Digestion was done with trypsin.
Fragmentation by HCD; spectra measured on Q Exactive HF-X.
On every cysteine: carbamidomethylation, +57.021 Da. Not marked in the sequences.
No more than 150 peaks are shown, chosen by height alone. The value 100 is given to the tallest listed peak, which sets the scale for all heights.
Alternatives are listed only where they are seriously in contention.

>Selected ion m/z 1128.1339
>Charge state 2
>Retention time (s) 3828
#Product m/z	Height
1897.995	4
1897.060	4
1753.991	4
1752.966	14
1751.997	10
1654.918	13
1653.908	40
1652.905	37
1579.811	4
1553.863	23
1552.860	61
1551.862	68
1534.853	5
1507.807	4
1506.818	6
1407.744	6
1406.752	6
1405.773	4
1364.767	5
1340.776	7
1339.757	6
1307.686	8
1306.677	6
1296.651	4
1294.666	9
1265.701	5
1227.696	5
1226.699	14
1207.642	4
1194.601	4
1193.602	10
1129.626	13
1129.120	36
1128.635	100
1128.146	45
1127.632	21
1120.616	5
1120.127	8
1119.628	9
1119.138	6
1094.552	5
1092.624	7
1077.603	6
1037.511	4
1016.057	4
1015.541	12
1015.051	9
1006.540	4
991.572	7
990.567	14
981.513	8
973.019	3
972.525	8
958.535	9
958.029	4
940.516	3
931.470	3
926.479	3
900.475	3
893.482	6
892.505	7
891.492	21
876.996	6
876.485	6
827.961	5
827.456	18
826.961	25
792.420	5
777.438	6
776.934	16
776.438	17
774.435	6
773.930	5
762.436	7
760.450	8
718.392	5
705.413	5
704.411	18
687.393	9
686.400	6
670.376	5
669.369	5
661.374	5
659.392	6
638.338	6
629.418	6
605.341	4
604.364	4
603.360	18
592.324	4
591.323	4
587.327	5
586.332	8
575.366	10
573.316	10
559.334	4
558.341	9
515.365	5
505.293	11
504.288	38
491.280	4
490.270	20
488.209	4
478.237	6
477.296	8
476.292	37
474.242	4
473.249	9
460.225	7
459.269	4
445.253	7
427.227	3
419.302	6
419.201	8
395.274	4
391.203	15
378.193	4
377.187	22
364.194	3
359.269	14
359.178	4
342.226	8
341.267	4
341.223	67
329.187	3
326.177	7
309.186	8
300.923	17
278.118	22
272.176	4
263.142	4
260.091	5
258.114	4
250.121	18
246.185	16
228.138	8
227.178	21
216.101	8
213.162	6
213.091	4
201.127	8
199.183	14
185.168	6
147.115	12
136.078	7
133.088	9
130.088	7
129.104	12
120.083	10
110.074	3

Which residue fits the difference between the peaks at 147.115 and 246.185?
Observed difference: 99.070. Matching residue: valine (V). Residue mass: 99.068.

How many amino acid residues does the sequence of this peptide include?
20 residues long.

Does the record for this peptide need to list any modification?
No reportable modification.

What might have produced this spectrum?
{"LLNYVTPDIVHVMMNGVIVK": "99%"}

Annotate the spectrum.
m/z 110.074: Imm-H
m/z 129.104: y1-H2O
m/z 130.088: y1-NH3
m/z 136.078: Imm-Y
m/z 147.115: y1
m/z 185.168: int. IV-CO
m/z 199.183: a2
m/z 201.127: int. VT
m/z 213.091: int. PD
m/z 213.162: int. IV
m/z 227.178: b2
m/z 228.138: int. LN
m/z 246.185: y2
m/z 250.121: int. NY-CO
m/z 263.142: int. YV
m/z 278.118: int. NY
m/z 326.177: int. PDI
m/z 341.223: b3
m/z 342.226: b3 M+1
m/z 359.269: y3
m/z 364.194: int. YVT
m/z 377.187: int. NYV
m/z 378.193: int. NYV M+1
m/z 391.203: int. LNY
m/z 427.227: int. TPDI
m/z 476.292: a4
m/z 477.296: a4 M+1
m/z 478.237: int. NYVT
m/z 490.270: int. LNYV
m/z 504.288: b4
m/z 505.293: b4 M+1
m/z 515.365: y5
m/z 575.366: a5
m/z 586.332: b5-NH3
m/z 603.360: b5
m/z 604.364: b5 M+1
m/z 605.341: y11-NH3^2
m/z 629.418: y6
m/z 661.374: int. PDIVHV
m/z 686.400: b6-H2O
m/z 687.393: b6-NH3
m/z 704.411: b6
m/z 705.413: b6 M+1
m/z 760.450: y7
m/z 776.438: y14^2
m/z 776.934: y14^2 M+1
m/z 777.438: y14^2 M+2
m/z 826.961: y15^2
m/z 827.456: y15^2 M+1
m/z 827.961: y15^2 M+2
m/z 876.485: y16^2
m/z 891.492: y8
m/z 958.029: y17^2
m/z 990.567: y9
m/z 991.572: y9 M+1
m/z 1006.540: y18-NH3^2
m/z 1015.051: y18^2
m/z 1119.138: precursor-H2O^2
m/z 1226.699: y11
m/z 1227.696: y11 M+1
m/z 1265.701: b11
m/z 1339.757: y12
m/z 1364.767: b12
m/z 1534.853: y14-NH3
m/z 1551.862: y14
m/z 1552.860: y14 M+1
m/z 1553.863: y14 M+2
m/z 1652.905: y15
m/z 1653.908: y15 M+1
m/z 1654.918: y15 M+2
m/z 1751.997: y16
m/z 1897.060: y17-H2O
m/z 1897.995: y17-NH3

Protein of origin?
Fe-S cluster assembly ATPase SufC (sufC, A0AAW9K147, Carnobacterium maltaromaticum), residues 207 to 226.

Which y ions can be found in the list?
y1, y2, y3, y5, y6, y7, y8, y9, y11, y12, y14, y15, y16, y17 and y18.

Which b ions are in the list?
b2, b3, b4, b5, b6, b11 and b12.

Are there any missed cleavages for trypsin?
Missed cleavages: none.